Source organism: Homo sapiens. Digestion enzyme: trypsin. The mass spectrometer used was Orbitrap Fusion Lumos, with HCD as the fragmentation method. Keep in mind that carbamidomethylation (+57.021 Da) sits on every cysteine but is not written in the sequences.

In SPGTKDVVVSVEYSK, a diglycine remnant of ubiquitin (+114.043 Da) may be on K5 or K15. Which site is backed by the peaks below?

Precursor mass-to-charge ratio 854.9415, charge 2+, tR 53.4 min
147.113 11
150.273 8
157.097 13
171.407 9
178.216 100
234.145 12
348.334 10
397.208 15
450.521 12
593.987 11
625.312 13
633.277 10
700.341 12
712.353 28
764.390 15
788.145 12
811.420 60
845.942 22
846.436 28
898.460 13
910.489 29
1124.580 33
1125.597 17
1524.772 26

It sits on K5: SPGTK(+114.04)DVVVSVEYSK. The modification must be on K5, not on K15, to fit y_6+ at 712.353, y_8+ at 910.489 and y_10+ at 1124.580.

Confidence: 99%
Peak identities: {"y_1+": 147.113, "a_2+": 157.097, "y_2+": 234.145, "y_3+": 397.208, "y_5+": 625.312, "y_6+": 712.353, "y_7+": 811.420, "p-H2O++": 845.942, "p-NH3++": 846.436, "b_8+": 898.460, "y_8+": 910.489, "y_10+": 1124.580, "y_13+": 1524.772}